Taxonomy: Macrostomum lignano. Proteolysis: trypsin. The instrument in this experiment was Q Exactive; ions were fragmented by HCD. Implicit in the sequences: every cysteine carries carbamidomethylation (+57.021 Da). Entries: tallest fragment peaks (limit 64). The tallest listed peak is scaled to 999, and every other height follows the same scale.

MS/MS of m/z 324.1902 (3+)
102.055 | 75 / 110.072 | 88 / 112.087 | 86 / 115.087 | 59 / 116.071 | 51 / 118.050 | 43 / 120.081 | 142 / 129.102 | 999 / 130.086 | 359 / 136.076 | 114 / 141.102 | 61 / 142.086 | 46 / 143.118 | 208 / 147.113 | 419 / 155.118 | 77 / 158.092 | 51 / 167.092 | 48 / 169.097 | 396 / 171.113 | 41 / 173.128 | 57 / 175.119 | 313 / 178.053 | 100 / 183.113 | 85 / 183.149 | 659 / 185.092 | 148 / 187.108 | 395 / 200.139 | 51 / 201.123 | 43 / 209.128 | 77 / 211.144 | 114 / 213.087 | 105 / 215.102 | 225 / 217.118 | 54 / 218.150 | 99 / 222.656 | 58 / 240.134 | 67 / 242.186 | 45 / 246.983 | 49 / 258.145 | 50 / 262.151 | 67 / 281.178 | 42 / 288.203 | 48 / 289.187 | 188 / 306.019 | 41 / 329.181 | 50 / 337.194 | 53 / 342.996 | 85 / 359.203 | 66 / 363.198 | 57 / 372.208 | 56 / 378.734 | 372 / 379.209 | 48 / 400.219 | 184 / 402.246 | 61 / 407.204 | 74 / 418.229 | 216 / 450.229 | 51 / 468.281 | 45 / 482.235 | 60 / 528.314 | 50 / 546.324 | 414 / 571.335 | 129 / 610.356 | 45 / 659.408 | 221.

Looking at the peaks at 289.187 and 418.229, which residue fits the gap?
For a gap of 129.042, the match is glutamate (E), with residue mass 129.043.

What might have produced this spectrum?
VDPIKEAAK (secure)

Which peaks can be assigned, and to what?
  102.055 imm E
  129.102 y1-H2O
  130.086 y1-NH3
  147.113 y1
  187.108 a2
  200.139 y2-H2O
  201.123 y2-NH3
  215.102 b2
  218.150 y2
  289.187 y3
  329.181 internal KEA
  378.734 y7++
  400.219 y4-H2O
  418.229 y4
  468.281 internal PIKE
  528.314 y5-H2O
  546.324 y5
  610.356 internal PIKEAA
  659.408 y6

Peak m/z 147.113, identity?
m/z 147.113 = y1; the last residue (K), charge 1+.